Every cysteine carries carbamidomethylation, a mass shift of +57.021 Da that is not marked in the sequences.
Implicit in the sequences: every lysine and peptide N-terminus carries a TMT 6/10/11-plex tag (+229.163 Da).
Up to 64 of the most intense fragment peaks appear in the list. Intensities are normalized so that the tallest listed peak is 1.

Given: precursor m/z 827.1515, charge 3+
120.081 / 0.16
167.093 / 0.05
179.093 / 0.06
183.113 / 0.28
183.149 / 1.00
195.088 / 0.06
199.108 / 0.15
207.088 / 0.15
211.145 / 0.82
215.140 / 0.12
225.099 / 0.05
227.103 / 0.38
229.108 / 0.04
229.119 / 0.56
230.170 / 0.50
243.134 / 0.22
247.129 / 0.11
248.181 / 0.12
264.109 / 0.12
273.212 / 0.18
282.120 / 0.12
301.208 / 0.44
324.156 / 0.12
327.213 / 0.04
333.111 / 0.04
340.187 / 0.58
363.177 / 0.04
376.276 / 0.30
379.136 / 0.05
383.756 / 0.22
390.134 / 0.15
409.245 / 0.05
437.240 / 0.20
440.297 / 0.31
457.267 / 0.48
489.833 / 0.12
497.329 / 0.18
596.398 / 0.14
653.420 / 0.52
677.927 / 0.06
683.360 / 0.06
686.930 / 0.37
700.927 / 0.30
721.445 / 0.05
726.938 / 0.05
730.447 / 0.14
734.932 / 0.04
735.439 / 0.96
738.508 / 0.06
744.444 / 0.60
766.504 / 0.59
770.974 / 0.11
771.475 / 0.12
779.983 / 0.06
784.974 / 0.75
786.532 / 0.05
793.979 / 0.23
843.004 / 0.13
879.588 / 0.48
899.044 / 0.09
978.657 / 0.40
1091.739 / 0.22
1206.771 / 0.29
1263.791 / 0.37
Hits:
1) APVVGILVLDGHSVPLPEPLEV (prob. 99%)
Mods: only the fixed ones | Elemental formula: C113[13C]4H192N25[15N]O32 | Theoretical neutral mass: 2478.4301 Da | Precursor error: +1.1 ppm | Intensity explained: 80% | Bond coverage: 16 of 21 | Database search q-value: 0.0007 | Taxon: Homo sapiens | Measured neutral mass: 2478.433 Da | Order not fixed by the main ion series: P2-V3, P15-L16, P17-E18, P19-L20, E21-V22
Peaks accounted for: internal GH-CO (167.093), internal PL-CO (183.149), internal GH (195.088), internal PE-CO (199.108), internal HS-H2O (207.088), internal PL (211.145), internal LE-CO (215.140), internal HS (225.099), internal PE (227.103), y2-H2O (229.119), cleaved tag (230.170), internal LE (243.134), y2 (247.129), internal GHS-H2O (264.109), a1 (273.212), internal GHS (282.120), b1 (301.208), internal PEP (324.156), internal LPE (340.187), internal PLPE (437.240), y4 (457.267), b3 (497.329), b4 (596.398), b5 (653.420), y6 (683.360), b12++ (700.927), b13-H2O++ (735.439), a6 (738.508), b13++ (744.444), b6 (766.504), b14-H2O++ (784.974), b14++ (793.979), b7 (879.588), b16++ (899.044), b8 (978.657), b9 (1091.739), b10 (1206.771), b11 (1263.791)

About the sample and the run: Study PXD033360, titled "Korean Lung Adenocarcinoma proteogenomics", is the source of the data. Organism(s): Homo sapiens. The sample: material: lung tissue; clinical group: never-smoker lung adenocarcinoma without EGFR or ALK alteration; extract: tryptic peptides, high-pH reversed-phase fraction, global proteome; fraction: 6. The proteins underwent trypsin digestion. Peptides were fragmented with HCD and the spectra were recorded on Q Exactive.